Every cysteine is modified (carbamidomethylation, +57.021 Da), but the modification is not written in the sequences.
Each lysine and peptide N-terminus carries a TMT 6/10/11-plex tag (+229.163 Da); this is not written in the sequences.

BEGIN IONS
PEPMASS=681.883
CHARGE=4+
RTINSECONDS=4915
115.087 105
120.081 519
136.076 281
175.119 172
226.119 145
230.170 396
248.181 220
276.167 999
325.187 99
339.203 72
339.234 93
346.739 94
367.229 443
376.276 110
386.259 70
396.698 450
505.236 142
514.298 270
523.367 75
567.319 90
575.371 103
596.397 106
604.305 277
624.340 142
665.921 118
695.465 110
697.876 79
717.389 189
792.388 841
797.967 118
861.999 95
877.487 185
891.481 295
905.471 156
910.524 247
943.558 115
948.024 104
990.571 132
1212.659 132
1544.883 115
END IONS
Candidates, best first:
  HFYDLPQLLRPGDLLIVNDTR 99%
Intensity explained: 77% | Backbone bonds with an ion: 14 of 20 | Measured neutral mass: 2723.503 Da | Order not fixed by the main ion series: Y3-D4, L8-R10, P11-D13, N18-D19
Ion assignments:
y1 175.12
y2 276.17
y4 505.24
y5 604.31
y6 717.39
y8 943.56
y11 1212.66
y14 2+ 797.97
y15 2+ 862.00
y16 2+ 910.52
b1 367.23
b2 514.30
b4 792.39
b4 2+ 396.70
b5 905.47
b13 2+ 891.48
b14 2+ 948.02
a1 339.23
int. PQ 226.12
int. LPQ 339.20
imm F 120.08
imm Y 136.08
tag ion 230.17

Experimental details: In terms of species, the sample is from Synechococcus elongatus PCC 7942 = FACHB-805. Experimental condition: strain: PCC 7942; method: TMT labelling, nanoLC-MS/MS Q Exactive HF-X, HCD DDA; mixed conditions: uninduced, 2 h induced, 4 h induced degron system (3 replicates each). The protease used was trypsin.